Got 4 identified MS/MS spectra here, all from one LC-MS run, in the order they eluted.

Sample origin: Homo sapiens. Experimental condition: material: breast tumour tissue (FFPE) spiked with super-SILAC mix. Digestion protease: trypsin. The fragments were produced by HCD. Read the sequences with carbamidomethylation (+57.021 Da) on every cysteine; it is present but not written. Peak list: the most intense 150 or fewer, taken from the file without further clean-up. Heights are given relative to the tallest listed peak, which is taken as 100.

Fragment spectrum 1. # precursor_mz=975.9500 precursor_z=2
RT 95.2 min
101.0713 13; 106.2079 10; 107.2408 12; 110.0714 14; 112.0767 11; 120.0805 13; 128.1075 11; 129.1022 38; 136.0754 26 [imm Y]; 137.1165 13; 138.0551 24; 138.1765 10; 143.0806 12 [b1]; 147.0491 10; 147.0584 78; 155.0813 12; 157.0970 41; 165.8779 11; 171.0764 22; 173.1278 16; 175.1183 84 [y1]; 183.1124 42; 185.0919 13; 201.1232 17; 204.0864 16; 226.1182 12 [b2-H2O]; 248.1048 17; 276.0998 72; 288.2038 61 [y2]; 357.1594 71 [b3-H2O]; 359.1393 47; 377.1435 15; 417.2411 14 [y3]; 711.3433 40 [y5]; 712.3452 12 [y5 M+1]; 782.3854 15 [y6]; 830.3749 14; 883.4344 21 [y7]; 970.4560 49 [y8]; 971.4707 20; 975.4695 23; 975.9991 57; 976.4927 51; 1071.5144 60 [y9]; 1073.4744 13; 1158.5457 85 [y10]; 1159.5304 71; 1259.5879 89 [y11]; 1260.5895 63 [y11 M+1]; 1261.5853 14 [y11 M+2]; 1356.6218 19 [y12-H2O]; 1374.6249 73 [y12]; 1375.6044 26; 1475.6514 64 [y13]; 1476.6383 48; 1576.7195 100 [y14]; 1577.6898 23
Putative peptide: [Carbamyl]-VTMTTDTSTSTAYMELR
P(correct): 99%
Also possible: n/a
Elemental formula: C79H131N21O32S2
Calculated mass: 1949.8710 Da
Mass error: +7.4 ppm
Share of listed intensity explained: 51%
Bonds covered: 14 of 16

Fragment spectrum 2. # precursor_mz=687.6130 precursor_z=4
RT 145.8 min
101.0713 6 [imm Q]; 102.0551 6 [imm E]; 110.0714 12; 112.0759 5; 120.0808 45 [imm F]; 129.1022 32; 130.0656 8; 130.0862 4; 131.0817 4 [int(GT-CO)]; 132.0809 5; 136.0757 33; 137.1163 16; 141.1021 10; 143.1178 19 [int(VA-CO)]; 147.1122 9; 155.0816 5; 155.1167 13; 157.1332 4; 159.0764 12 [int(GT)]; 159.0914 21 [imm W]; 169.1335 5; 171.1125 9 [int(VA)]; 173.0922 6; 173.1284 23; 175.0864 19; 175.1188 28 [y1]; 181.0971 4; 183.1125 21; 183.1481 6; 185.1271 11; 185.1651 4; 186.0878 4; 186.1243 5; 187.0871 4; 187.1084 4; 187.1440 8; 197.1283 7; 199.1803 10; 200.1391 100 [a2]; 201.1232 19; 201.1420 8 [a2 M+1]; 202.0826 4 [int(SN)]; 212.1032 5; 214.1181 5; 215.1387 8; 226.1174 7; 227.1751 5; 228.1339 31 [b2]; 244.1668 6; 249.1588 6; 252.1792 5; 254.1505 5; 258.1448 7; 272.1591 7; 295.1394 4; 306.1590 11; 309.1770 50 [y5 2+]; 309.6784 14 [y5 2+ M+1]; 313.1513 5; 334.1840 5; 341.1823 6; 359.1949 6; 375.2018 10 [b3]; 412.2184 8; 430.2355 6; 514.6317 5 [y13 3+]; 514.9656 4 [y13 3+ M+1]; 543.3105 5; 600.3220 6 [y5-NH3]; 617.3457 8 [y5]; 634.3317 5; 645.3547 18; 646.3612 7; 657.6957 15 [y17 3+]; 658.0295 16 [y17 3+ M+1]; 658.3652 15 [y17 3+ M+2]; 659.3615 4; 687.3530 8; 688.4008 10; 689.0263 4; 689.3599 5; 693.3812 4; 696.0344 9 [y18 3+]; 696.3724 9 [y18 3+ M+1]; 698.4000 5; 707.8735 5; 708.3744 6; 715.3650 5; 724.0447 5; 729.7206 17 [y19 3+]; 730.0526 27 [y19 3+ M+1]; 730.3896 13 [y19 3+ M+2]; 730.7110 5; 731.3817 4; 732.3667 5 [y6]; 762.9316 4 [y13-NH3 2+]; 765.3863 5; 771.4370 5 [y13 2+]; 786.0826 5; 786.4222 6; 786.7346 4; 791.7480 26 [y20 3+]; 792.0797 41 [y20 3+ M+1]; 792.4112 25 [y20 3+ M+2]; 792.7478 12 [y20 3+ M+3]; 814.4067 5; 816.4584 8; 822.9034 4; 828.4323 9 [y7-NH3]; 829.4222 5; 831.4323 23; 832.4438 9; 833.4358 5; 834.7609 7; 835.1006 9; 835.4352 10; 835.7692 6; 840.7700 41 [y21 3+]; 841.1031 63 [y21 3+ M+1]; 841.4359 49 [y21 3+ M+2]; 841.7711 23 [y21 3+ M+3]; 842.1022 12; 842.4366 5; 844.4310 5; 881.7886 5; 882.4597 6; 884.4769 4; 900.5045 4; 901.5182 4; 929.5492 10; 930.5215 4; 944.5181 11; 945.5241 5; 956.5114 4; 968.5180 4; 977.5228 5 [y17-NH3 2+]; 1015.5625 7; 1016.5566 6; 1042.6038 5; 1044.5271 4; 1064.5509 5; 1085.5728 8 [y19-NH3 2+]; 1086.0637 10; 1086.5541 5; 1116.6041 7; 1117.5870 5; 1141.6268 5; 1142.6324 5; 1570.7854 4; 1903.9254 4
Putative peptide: NIFWTDSNLDRIEVAKLDGTQRR
P(correct): 90%
Also possible: n/a
Elemental formula: C119H191N37O38
Calculated mass: 2746.4151 Da
Mass error: +2.8 ppm
Share of listed intensity explained: 51%
Bonds covered: 9 of 22

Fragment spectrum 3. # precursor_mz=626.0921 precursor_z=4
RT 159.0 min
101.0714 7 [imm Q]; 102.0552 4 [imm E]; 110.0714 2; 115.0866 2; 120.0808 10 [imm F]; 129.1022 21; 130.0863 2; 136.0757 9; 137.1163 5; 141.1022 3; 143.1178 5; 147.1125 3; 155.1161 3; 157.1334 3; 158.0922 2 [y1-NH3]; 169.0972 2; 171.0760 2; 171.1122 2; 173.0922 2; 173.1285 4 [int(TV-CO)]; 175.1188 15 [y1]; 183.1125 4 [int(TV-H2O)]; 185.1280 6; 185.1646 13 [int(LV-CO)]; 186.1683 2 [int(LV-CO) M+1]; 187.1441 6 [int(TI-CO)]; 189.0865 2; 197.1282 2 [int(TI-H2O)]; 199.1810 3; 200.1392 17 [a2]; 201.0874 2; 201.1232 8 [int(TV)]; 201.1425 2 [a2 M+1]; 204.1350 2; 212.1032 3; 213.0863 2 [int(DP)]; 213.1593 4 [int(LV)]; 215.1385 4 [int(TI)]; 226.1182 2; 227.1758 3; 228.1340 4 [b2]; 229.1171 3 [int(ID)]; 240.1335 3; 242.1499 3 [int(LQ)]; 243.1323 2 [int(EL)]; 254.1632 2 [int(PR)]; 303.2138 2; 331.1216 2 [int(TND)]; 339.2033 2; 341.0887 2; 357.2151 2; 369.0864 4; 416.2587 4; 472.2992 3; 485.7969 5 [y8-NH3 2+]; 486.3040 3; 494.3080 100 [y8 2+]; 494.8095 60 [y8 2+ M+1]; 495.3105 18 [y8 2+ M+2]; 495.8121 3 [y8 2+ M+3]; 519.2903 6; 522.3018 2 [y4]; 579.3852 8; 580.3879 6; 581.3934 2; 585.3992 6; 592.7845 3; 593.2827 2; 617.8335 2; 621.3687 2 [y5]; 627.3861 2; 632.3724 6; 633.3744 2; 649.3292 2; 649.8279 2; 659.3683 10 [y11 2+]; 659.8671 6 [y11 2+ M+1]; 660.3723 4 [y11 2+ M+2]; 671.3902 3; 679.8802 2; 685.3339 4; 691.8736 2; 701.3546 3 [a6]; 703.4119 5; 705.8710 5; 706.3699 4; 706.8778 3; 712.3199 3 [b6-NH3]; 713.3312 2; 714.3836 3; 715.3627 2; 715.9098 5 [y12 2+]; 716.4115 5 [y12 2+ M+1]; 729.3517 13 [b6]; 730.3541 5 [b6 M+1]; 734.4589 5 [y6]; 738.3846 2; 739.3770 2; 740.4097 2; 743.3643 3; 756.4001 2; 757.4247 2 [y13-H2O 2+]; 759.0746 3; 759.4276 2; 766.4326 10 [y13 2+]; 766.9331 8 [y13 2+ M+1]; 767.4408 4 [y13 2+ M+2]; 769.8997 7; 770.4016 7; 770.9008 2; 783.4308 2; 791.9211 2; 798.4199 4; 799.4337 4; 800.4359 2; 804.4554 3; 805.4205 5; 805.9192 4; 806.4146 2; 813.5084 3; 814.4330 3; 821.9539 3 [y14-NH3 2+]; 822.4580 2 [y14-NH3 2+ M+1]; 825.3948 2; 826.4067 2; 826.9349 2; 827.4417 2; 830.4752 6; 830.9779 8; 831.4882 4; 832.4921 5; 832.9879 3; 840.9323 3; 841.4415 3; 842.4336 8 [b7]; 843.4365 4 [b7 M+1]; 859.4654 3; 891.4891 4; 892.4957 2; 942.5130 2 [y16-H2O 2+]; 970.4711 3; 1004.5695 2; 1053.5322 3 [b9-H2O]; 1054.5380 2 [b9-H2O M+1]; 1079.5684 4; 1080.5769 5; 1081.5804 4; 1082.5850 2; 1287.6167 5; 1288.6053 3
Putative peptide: NIDRTELQTITNDPRLVFTVR
P(correct): 99%
Also possible: n/a
Elemental formula: C108H181N33O35
Calculated mass: 2500.3398 Da
Mass error: -0.2 ppm
Share of listed intensity explained: 55%
Bonds covered: 11 of 20

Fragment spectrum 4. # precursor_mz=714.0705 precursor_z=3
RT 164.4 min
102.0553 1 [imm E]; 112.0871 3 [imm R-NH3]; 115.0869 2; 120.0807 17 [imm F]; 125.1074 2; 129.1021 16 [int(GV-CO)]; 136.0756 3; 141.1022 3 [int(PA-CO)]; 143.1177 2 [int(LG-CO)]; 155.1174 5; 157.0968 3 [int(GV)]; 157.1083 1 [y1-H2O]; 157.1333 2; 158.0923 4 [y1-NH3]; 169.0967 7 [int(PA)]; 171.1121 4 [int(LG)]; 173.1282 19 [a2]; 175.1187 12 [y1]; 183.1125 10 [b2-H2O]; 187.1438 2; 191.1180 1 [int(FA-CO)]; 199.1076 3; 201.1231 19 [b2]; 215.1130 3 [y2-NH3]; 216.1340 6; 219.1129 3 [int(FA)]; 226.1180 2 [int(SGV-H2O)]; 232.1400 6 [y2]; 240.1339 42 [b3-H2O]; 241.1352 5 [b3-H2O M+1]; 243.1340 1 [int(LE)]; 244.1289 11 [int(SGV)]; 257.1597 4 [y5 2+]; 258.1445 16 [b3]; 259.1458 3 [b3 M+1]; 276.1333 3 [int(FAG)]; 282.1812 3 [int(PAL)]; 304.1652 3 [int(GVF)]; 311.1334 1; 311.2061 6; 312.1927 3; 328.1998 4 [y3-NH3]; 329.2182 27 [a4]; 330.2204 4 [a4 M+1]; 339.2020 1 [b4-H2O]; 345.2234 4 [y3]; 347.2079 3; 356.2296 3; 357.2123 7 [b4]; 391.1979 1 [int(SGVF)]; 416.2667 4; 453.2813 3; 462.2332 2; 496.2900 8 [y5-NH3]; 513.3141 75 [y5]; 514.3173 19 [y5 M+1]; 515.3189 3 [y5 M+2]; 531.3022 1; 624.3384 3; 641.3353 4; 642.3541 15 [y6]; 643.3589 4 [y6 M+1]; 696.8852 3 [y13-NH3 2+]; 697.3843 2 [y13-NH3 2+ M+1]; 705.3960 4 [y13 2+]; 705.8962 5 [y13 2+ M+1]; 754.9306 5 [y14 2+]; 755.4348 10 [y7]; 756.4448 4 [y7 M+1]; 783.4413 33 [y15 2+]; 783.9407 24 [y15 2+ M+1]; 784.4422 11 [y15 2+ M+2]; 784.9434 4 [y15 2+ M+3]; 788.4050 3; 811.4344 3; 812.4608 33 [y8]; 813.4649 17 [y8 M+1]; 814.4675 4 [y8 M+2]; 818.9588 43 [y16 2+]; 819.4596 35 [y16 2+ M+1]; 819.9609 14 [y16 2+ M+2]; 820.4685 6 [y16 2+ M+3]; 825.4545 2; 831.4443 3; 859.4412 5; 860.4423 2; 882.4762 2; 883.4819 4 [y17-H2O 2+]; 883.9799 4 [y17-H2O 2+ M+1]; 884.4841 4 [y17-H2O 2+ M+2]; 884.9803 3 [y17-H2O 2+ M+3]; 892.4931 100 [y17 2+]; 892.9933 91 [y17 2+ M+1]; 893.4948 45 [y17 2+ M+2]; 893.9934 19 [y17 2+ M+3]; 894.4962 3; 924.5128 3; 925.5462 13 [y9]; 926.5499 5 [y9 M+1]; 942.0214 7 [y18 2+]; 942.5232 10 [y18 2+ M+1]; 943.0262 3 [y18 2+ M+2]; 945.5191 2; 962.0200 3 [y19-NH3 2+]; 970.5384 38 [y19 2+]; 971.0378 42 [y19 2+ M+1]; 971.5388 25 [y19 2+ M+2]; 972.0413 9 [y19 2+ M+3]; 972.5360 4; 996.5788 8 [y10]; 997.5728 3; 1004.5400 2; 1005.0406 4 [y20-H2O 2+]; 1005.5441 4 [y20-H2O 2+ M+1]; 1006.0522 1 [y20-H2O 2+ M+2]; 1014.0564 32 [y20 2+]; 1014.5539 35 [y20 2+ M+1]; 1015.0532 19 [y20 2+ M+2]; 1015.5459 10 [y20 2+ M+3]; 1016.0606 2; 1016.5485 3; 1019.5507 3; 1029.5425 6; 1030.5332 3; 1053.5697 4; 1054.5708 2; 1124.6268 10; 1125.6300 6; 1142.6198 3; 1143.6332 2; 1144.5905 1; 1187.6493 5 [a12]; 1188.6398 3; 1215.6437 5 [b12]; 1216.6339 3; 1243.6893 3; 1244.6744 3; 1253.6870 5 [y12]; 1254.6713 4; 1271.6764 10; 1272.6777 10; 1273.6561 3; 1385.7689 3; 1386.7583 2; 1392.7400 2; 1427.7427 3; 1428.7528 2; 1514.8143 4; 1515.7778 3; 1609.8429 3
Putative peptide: LSGVFAGVREQALGLEPALGR
P(correct): 99%
Also possible: n/a
Elemental formula: C95H158N28O28
Calculated mass: 2139.1800 Da
Mass error: +4.5 ppm
Share of listed intensity explained: 86%
Bonds covered: 18 of 20